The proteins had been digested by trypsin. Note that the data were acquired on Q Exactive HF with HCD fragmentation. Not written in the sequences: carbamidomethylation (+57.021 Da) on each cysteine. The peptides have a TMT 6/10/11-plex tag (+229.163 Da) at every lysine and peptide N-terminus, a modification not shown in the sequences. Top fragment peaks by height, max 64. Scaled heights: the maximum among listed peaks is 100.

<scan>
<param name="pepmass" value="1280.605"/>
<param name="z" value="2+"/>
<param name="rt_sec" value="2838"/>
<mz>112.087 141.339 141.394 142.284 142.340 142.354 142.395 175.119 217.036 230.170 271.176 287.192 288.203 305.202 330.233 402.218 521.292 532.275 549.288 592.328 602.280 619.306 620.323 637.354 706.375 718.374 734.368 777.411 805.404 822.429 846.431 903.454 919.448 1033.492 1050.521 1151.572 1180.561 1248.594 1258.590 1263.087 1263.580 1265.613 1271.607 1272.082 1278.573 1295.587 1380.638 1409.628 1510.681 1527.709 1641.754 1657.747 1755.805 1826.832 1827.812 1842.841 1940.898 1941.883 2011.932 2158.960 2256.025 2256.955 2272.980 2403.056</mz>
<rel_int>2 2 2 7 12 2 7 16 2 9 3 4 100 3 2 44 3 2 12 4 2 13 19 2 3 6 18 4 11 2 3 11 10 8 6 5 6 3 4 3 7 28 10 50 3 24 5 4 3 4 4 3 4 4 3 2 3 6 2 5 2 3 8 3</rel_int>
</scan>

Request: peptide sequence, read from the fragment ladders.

With a charge of 2+, the precursor at m/z 1280.605 amounts to 2559.195 Da as a neutral molecule.

In the y series, reading runs from the C-terminus and begins at water plus a proton (19.018):
y1 175.119: +156.101 = R
y2 288.203: +113.084 = L/I
y4 532.275: +244.072 = a gap that fits D + E, or M(+15.99) + P (order open)
y5 619.306: +87.031 = S
y6 718.374: +99.068 = V
y7 846.431: +128.057 = Q
y8 903.454: +57.023 = G
y9 1050.521: +147.067 = F
y10 1151.572: +101.051 = T
y11 1265.613: +114.041 = N
y12 1380.638: +115.025 = D
y13 1527.709: +147.071 = F
y14 1641.754: +114.045 = N
y15 1755.805: +114.051 = N
y16 1826.832: +71.027 = A
How far from the last y ion to MH+? 733.37 = an unread stretch

The b series is read from the N-terminus and starts from a proton (1.007):
b1 287.192: +286.185 = G with the terminal +229.16
b2 402.218: +115.026 = D
b3 549.288: +147.070 = F
b4 620.323: +71.035 = A
b5 734.368: +114.045 = N
b6 805.404: +71.036 = A
b7 919.448: +114.044 = N
b8 1033.492: +114.044 = N
b9 1180.561: +147.069 = F
b10 1295.587: +115.026 = D
b11 1409.628: +114.041 = N
b12 1510.681: +101.053 = T
b13 1657.747: +147.066 = F
b15 1842.841: +185.094 = a gap that fits A + N, or G + Q (order open)

That gives GDFANANNFDNTFGQVS[gap 244.072]LR; these steps do not settle the rest. L is written for L/I.

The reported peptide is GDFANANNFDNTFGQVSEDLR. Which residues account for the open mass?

244.072 = ED (calculated 244.070)
Peptide mass: 2559.183 Da (calculated).

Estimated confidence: very high
Ion assignments: y(1) at 175.119 | y(2) at 288.203 | y(4) at 532.275 | y(5) at 619.306 | y(6) at 718.374 | y(7) at 846.431 | y(8) at 903.454 | y(9) at 1050.521 | y(10) at 1151.572 | y(11) at 1265.613 | y(12) at 1380.638 | y(13) at 1527.709 | y(14) at 1641.754 | y(15) at 1755.805 | y(16) at 1826.832 | b(1) at 287.192 | b(2) at 402.218 | b(3) at 549.288 | b(4) at 620.323 | b(5) at 734.368 | b(6) at 805.404 | b(7) at 919.448 | b(8) at 1033.492 | b(9) at 1180.561 | b(10) at 1295.587 | b(11) at 1409.628 | b(12) at 1510.681 | b(13) at 1657.747 | b(15) at 1842.841 | b(16) at 1941.883 | b(19) at 2272.980 | y(2)-NH3 at 271.176 | y(5)-NH3 at 602.280 | y(11)-NH3 at 1248.594 | a(3) at 521.292 | a(4) at 592.328 | a(5) at 706.375 | a(6) at 777.411 | precursor-NH3++ at 1272.082 | imm R-NH3 at 112.087 | intact tag at 230.170